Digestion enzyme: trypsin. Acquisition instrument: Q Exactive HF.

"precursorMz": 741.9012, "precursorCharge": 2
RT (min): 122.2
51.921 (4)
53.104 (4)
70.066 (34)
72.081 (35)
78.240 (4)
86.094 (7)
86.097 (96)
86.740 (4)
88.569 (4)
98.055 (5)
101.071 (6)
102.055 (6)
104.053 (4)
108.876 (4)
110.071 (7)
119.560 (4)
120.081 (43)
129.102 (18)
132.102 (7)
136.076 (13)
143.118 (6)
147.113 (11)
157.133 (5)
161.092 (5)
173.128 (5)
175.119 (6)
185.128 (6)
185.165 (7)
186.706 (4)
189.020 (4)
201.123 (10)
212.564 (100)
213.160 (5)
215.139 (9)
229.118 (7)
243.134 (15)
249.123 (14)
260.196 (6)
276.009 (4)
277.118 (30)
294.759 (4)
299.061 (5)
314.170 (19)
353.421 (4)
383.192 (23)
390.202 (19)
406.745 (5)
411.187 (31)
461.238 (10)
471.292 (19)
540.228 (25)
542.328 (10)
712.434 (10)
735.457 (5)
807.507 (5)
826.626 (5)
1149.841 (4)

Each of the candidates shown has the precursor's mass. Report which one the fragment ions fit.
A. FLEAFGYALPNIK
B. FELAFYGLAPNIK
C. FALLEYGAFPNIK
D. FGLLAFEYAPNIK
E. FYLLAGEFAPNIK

The answer is FELAFYGLAPNIK, option B.

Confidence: 99%
Peak assignments: 86.097 [immonium L/I], 120.081 [immonium F], 70.066 [immonium P], 277.118 [b_2], 390.202 [b_3], 471.292 [y_4], 314.170 [ELA internal], 129.102 [y_1-H2O], 243.134 [EL internal], 249.123 [a_2], 136.076 [immonium Y], 147.113 [y_1], 712.434 [y_7], 542.328 [y_5], 461.238 [b_4], 215.139 [EL-CO internal], 260.196 [y_2], 185.128 [LA internal], 102.055 [immonium E], 157.133 [LA-CO internal]